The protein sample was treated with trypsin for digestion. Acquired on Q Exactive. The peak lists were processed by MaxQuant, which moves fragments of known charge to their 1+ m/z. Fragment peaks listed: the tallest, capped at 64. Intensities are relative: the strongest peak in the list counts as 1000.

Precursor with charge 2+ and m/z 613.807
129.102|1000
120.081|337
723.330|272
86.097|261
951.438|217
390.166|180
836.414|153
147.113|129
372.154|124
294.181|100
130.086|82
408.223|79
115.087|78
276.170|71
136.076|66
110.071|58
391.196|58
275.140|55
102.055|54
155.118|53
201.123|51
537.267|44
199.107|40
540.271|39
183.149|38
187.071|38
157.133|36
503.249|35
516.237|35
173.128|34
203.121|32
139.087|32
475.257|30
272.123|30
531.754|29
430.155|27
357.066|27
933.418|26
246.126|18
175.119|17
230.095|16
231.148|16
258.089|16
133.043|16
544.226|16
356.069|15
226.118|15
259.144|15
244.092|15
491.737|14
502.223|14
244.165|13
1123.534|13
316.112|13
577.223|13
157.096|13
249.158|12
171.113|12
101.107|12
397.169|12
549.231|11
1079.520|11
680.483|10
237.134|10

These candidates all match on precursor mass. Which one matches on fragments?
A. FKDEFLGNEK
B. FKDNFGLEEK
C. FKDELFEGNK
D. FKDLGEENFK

D
Matched b and y ions per candidate: 7 for A, 7 for B, 7 for C and 10 for D.

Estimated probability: 99%
Peak annotations: [(86.097, "L/I immonium"), (101.107, "K immonium"), (102.055, "E immonium"), (120.081, "F immonium"), (129.102, "y(1)-H2O"), (130.086, "y(1)-NH3"), (147.113, "y(1)"), (171.113, "int(LG)"), (187.071, "int(GE)"), (244.092, "int(EN)"), (259.144, "b(2)-NH3"), (276.170, "b(2)"), (294.181, "y(2)"), (316.112, "int(GEE)"), (391.196, "b(3)"), (408.223, "y(3)"), (430.155, "int(GEEN)"), (537.267, "y(4)"), (540.271, "y(9) 2+"), (723.330, "y(6)"), (836.414, "y(7)"), (951.438, "y(8)")]